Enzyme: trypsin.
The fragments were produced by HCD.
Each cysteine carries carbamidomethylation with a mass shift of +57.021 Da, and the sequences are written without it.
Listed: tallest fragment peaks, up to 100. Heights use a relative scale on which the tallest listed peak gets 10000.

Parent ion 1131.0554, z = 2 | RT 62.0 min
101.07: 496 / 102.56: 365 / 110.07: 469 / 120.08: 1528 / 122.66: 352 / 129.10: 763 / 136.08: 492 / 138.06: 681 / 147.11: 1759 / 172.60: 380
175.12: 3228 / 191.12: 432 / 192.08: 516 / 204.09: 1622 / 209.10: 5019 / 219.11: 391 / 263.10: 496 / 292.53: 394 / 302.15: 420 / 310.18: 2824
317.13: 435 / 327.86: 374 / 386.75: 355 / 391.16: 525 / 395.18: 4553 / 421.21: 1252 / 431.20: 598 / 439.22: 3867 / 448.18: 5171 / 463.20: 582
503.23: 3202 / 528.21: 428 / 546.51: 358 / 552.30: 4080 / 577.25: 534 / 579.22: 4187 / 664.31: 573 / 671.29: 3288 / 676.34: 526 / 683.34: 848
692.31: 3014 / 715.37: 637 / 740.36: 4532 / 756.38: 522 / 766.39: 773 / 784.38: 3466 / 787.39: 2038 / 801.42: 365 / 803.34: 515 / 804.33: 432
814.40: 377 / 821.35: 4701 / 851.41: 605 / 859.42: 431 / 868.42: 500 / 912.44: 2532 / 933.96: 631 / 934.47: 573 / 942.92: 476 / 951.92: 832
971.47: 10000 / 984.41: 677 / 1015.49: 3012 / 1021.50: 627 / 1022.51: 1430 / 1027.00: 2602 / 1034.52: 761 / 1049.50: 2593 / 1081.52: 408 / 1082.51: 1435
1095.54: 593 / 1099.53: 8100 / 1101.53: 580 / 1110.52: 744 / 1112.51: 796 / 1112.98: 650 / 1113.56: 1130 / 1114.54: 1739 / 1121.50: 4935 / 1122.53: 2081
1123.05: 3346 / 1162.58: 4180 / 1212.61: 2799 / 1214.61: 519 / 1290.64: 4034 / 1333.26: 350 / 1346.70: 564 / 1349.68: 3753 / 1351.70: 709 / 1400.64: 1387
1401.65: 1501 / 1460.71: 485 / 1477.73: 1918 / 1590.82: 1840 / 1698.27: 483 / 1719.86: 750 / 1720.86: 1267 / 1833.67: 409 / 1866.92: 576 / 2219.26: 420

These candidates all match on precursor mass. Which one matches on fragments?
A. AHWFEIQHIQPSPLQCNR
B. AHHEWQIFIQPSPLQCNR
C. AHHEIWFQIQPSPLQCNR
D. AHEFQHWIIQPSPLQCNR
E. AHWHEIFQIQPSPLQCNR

A fits best.

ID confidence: confident
Fragment annotation:
- 175.12: y1
- 577.25: y4
- 787.39: y6
- 971.47: y8
- 1099.53: y9
- 1212.61: y10
- 1349.68: y11
- 1477.73: y12
- 1590.82: y13
- 1719.86: y14
- 1866.92: y15
- 933.96: y15++
- 1027.00: y16++
- 1095.54: y17++
- 209.10: b2
- 395.18: b3
- 671.29: b5
- 784.38: b6
- 912.44: b7
- 1049.50: b8
- 1162.58: b9
- 1290.64: b10
- 1081.52: y9-H2O
- 1082.51: y9-NH3
- 1460.71: y12-NH3
- 1021.50: a8
- 1122.53: parent-NH3++
- 463.20: int. WFE
- 101.07: immonium Q
- 110.07: immonium H
- 120.08: immonium F
- 1720.86: y14 isotope